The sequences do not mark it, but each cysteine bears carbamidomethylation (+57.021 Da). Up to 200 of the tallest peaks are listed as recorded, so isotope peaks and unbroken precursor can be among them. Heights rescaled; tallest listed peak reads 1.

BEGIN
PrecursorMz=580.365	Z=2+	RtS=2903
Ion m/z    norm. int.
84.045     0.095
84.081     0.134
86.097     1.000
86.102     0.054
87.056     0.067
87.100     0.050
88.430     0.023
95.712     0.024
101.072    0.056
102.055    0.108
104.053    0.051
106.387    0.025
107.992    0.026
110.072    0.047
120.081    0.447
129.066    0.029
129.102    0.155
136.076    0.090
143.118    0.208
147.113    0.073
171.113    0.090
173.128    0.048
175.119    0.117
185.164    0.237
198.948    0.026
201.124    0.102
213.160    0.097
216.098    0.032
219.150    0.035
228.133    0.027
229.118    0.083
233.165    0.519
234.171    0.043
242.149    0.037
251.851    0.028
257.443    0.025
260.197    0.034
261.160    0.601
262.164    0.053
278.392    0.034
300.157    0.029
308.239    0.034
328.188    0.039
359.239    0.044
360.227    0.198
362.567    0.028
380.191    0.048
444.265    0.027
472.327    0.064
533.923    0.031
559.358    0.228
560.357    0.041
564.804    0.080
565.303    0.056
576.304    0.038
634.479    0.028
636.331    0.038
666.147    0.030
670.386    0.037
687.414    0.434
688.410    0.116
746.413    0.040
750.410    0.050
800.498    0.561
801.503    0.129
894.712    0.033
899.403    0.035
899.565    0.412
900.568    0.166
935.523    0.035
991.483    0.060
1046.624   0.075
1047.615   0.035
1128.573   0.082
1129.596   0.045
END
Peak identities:
Imm-Q-NH3	84.045
Imm-L/I	86.097
Imm-L/I isotope	87.100
Imm-Q	101.072
Imm-F	120.081
int. SI-CO	173.128
y1	175.119
int. VI-CO	185.164
int. SI	201.124
int. VI	213.160
int. QS	216.098
a2	233.165
int. IQ	242.149
b2	261.160
b2 isotope	262.164
y3	359.239
b3	360.227
y4	472.327
y5	559.358
y5 isotope	560.357
b6-H2O	670.386
y6	687.414
y7	800.498
y7 isotope	801.503
y8	899.565
y8 isotope	900.568
y9	1046.624
Candidate sequences:
1. LFVIQSIAIR (99%)
Formula: C55H94N14O13
Calculated mass: 1158.7125 Da
Intensity explained: 70%
Backbone bonds with an ion: 8 of 9
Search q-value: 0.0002
Source protein: Cytidylate kinase (ANACAC_00989, B0MBG8)
Protein positions: 87-96
Protein's organism: Anaerostipes caccae
Measured neutral mass: 1158.715 Da

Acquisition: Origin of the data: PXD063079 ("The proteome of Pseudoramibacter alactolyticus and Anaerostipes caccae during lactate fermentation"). The study's record names Anaerostipes caccae and Pseudoramibacter alactolyticus. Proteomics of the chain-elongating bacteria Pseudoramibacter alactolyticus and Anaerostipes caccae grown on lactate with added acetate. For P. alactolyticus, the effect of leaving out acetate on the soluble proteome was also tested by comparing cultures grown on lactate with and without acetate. Sample details: material: cells; time: mid-exponential phase. Protease used: trypsin. Setup: Q Exactive, HCD.